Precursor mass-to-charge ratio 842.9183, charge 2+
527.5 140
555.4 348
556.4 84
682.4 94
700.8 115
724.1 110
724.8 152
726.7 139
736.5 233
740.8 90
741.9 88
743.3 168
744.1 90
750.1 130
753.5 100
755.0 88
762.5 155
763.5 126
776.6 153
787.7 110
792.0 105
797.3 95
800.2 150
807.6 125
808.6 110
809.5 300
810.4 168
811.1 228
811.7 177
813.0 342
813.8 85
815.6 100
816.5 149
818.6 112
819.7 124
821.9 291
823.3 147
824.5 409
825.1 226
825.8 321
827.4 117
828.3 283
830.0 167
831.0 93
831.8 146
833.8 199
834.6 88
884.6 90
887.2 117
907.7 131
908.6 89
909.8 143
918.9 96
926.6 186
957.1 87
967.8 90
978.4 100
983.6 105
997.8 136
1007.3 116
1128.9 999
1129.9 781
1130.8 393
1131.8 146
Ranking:
1) SVELSNELSSYTVEK	strong
Modifications: none
Elemental formula: C72H117N17O29
Calculated mass: 1683.8203 Da
Cleavages seen: 2 of 14
Neutral mass: 1683.822 Da
Residues the ladder does not order: S1-V2, E3-E7, L8-K15
Annotation:
527.5 140 unassigned
555.4 348 unassigned
556.4 84 unassigned
682.4 94 unassigned
700.8 115 unassigned
724.1 110 unassigned
724.8 152 unassigned
726.7 139 unassigned
736.5 233 unassigned
740.8 90 unassigned
741.9 88 unassigned
743.3 168 unassigned
744.1 90 unassigned
750.1 130 y13(2+)
753.5 100 unassigned
755.0 88 unassigned
762.5 155 unassigned
763.5 126 unassigned
776.6 153 unassigned
787.7 110 unassigned
792.0 105 unassigned
797.3 95 unassigned
800.2 150 unassigned
807.6 125 unassigned
808.6 110 unassigned
809.5 300 unassigned
810.4 168 unassigned
811.1 228 unassigned
811.7 177 unassigned
813.0 342 unassigned
813.8 85 unassigned
815.6 100 unassigned
816.5 149 unassigned
818.6 112 unassigned
819.7 124 unassigned
821.9 291 unassigned
823.3 147 unassigned
824.5 409 unassigned
825.1 226 unassigned
825.8 321 unassigned
827.4 117 unassigned
828.3 283 unassigned
830.0 167 unassigned
831.0 93 unassigned
831.8 146 unassigned
833.8 199 prec-18(2+)
834.6 88 unassigned
884.6 90 unassigned
887.2 117 unassigned
907.7 131 unassigned
908.6 89 unassigned
909.8 143 unassigned
918.9 96 unassigned
926.6 186 y8
957.1 87 unassigned
967.8 90 unassigned
978.4 100 unassigned
983.6 105 unassigned
997.8 136 unassigned
1007.3 116 unassigned
1128.9 999 unassigned
1129.9 781 unassigned
1130.8 393 unassigned
1131.8 146 unassigned

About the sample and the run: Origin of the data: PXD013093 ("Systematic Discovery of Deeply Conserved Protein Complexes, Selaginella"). This one is from Selaginella moellendorffii. Co-fractionation mass spectrometry of a native protein extract from the spike moss Selaginella moellendorffii to discover conserved protein complexes. One extract from green tissue was separated by size exclusion chromatography and by a triple-column ion exchange series, and each fraction was analysed by LC-MS/MS. Conditions of this sample: run type: fraction series; material: green tissue; extract: native protein extract, size exclusion chromatography; fraction: SEC fraction 12. Proteolysis: trypsin. Mass spectrometer used: Orbitrap Fusion Lumos. Low-resolution MS/MS; allow 0.5 m/z on fragment masses.